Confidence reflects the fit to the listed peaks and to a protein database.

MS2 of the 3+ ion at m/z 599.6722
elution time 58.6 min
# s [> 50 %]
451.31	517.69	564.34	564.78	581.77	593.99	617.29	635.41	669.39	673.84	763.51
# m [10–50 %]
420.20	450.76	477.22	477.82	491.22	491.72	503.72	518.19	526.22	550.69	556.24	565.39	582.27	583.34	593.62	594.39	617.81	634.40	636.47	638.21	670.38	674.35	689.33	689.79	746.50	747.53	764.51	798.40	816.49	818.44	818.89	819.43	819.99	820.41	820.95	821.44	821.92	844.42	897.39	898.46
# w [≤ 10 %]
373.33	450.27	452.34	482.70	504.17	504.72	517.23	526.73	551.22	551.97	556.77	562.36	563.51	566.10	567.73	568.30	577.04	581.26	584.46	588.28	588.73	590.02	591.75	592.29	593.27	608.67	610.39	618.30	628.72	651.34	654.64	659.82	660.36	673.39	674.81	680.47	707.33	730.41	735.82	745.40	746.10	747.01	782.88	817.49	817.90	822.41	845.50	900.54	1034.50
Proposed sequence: [TMTpro]-DFAC[Carbamidomethyl]VHQALK[TMTpro]
Chance of being right: 99%
PTMs: a TMTpro tag on the N-terminus, carbamidomethylation on C4 and a TMTpro tag on K10
Explained intensity: 43%
Backbone bonds with an ion: 7 of 9
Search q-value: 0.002
Residues whose order the peaks leave open: F2-C4
Ion assignments: [(451.31, "y1"), (564.34, "y2"), (635.41, "y3"), (763.51, "y4"), (900.54, "y5"), (450.76, "y5++"), (689.33, "y9++"), (420.20, "b1"), (798.40, "b4"), (897.39, "b5"), (1034.50, "b6"), (517.69, "b6++"), (581.77, "b7++"), (617.29, "b8++"), (673.84, "b9++"), (746.50, "y4-NH3"), (610.39, "a3"), (593.99, "p-H2O+++"), (452.34, "y1 isotope"), (636.47, "y3 isotope"), (764.51, "y4 isotope"), (898.46, "b5 isotope")]

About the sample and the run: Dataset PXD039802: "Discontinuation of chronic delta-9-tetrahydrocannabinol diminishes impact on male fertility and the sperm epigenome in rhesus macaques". The biological source of the sample is Macaca mulatta. Sample conditions: run type: fraction series; material: seminal fluid; mixed conditions: pre-THC, moderate THC, heavy THC and post-discontinuation samples plus pooled reference. For digestion, trypsin was used. Acquired on Orbitrap Fusion. Expect fragment mass errors of up to 0.5 m/z.